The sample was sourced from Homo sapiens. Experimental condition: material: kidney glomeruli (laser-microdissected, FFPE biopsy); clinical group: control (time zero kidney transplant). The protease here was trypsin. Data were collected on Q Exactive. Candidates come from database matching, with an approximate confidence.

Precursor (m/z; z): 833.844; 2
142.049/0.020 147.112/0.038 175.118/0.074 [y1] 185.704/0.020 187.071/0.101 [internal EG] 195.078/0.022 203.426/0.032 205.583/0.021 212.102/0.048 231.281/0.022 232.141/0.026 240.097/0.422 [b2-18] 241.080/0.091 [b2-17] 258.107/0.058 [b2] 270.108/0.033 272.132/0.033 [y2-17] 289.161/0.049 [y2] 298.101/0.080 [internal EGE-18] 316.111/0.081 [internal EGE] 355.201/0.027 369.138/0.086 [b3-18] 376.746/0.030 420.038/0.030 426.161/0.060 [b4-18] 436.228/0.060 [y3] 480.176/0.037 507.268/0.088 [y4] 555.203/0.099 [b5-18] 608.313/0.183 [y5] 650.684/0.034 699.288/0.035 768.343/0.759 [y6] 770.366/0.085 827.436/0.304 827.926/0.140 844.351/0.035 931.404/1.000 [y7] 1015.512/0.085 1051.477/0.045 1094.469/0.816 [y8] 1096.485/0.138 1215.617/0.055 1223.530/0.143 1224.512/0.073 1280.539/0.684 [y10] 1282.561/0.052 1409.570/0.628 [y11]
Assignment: EQEGEYYC(cam)TAFNR (very strong)
Chemical formula: C71H99N19O26S
Monoisotopic mass: 1665.6729 Da
Backbone bonds with an ion: 10 of 12
Protein match: Platelet endothelial cell adhesion molecule (PECAM1, P16284)
Location: 565-577
Observed mass: 1665.673 Da
Stretches of unproven order: E1-Q2, G4-E5